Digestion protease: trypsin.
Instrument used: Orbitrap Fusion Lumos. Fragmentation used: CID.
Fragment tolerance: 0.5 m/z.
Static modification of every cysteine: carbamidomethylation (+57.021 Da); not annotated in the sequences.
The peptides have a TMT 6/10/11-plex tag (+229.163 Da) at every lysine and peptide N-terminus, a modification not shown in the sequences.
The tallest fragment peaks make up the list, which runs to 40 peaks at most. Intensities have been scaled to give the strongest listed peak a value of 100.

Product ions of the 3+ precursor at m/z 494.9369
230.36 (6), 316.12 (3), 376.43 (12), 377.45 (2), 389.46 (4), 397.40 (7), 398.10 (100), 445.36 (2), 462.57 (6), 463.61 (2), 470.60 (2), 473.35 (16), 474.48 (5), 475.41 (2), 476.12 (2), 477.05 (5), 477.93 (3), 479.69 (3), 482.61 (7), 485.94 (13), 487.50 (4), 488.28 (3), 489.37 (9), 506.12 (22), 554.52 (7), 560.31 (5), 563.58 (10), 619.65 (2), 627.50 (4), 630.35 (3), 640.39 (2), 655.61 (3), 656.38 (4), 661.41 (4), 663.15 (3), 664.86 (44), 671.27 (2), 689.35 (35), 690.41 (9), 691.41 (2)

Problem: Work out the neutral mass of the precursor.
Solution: Multiplying (m/z − 1.00728) by 3 gives a neutral mass of 1481.789 Da.

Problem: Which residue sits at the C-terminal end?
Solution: Lysine [K].

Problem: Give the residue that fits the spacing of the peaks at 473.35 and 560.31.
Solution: The residue mass of serine (S) is 87.03, which matches the gap of 86.96.

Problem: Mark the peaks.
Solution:
| m/z | ion |
|---|---|
| 376.43 | y1 |
| 398.10 | y4++ |
| 506.12 | y6++ |
| 473.35 | b2 |
| 560.31 | b3 |
| 689.35 | b4 |
| 554.52 | b7++ |
| 445.36 | a2 |
| 489.37 | precursor-H2O+++ |
| 377.45 | y1 13C |
| 474.48 | b2 13C |
| 690.41 | b4 13C |

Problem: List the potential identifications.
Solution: NESEFRDK
Estimated confidence: 0.95

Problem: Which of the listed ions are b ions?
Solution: b2, b3, b4 and b7.

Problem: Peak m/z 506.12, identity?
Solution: Ion y6++ is the peak at m/z 506.12: the last 6 residues (SEFRDK), charge 2+.

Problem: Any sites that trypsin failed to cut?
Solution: Missed sites: 1, after R6.

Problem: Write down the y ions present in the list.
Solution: y1, y4 and y6.